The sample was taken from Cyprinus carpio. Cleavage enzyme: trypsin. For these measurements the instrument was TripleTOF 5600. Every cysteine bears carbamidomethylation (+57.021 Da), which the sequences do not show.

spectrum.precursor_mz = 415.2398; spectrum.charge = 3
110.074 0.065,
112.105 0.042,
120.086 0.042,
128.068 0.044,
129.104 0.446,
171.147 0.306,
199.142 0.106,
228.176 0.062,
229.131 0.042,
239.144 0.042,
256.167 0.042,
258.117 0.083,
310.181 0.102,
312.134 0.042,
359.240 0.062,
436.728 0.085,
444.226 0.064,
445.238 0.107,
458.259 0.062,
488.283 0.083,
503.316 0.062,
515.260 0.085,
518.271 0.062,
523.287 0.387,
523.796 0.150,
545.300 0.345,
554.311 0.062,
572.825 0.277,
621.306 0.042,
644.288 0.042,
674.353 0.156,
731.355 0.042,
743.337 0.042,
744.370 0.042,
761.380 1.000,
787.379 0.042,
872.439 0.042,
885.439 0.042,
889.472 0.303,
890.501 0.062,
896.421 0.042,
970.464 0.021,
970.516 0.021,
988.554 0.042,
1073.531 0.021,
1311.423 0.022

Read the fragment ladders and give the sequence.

Neutral mass 1242.698 Da (precursor m/z 415.2398, 3+).

The y series is read from the C-terminus and starts from water plus a proton (19.018):
y(n) 359.240: +340.222 = an unassigned stretch
y(n) 488.283: +129.043 = E
y(n) 545.300: +57.017 = G
y(n) 674.353: +129.053 = E
y(n) 761.380: +87.027 = S
y(n) 889.472: +128.092 = K
y(n) 988.554: +99.082 = V
How far from the last y ion to MH+? 255.15 = a gap that could be R + V

From a start of one proton (1.007), the b ions read from the N-terminal end:
b2 199.142: +198.135 = maybe V + V
b3 256.167: +57.025 = G

Combined: <198.135>GVKSEGE<340.222>. These steps give only the mass of each gap.

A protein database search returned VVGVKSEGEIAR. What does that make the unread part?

198.135 = VV (calculated 198.137)
340.222 = IAR (calculated 340.222)
Total: 1242.693 Da calculated, 1242.698 Da from the precursor.

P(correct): 99%
Identified fragments:
761.38 y7
523.29 y10^2
545.30 y5
171.15 a2
889.47 y8
572.83 y11^2
674.35 y6
445.24 y8^2
199.14 b2
436.73 y8-17^2
488.28 y4
359.24 y3
229.13 y2-17
256.17 b3
872.44 y8-17
988.55 y9
970.52 y9-18